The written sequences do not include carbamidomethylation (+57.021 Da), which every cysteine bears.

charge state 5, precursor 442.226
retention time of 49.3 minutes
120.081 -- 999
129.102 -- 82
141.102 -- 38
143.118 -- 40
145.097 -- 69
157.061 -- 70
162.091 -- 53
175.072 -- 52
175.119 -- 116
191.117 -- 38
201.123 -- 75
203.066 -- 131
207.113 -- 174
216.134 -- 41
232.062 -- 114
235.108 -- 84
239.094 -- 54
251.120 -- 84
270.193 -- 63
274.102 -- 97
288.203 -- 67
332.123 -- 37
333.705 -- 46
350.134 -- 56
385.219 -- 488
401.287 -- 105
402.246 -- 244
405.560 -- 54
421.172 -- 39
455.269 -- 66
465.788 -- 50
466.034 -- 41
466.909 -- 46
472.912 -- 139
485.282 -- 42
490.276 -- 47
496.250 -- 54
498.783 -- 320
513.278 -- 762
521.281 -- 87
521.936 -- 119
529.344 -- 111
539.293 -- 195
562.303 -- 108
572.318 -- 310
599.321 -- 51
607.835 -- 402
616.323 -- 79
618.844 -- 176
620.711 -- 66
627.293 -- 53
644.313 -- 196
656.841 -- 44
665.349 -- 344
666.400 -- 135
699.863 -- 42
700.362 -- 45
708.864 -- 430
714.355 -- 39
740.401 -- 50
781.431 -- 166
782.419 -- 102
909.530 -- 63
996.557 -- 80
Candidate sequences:
1. RLDQMFSDAFSKDHQLLR 0.99
Mods: none
Formula: C96H151N29O29S
Intensity explained: 77%
Protein match: Tubulin epsilon chain (TUBE1, Q9UJT0)
Position in protein: 318-335
Precursor neutral mass: 2206.094 Da
Interpreted peaks: F immonium 120.081, SD-CO internal 175.072, y1+ 175.119, SD internal 203.066, FS-CO internal 207.113, SK internal 216.134, FS internal 235.108, b2+ 270.193, SDA internal 274.102, y2+ 288.203, FSD-H2O internal 332.123, y5++ 333.705, FSD internal 350.134, b3+ 385.219, y3+ 401.287, y10+++ 405.560, FSDA internal 421.172, y7++ 455.269, y12+++ 472.912, a4+ 485.282, b4-NH3+ 496.250, y8++ 498.783, b4+ 513.278, y13+++ 521.936, y4+ 529.344, y9++ 572.318, y10-NH3++ 599.321, y10++ 607.835, a5+ 616.323, b5-NH3+ 627.293, b5+ 644.313, y11-NH3++ 656.841, y11++ 665.349, y5+ 666.400, y12-H2O++ 699.863, y12-H2O++ isotope 700.362, y12++ 708.864, y6+ 781.431, y7+ 909.530, y8+ 996.557

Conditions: The analysed material came from Homo sapiens. Enzymatic digestion was performed using trypsin. The method of fragmentation was HCD.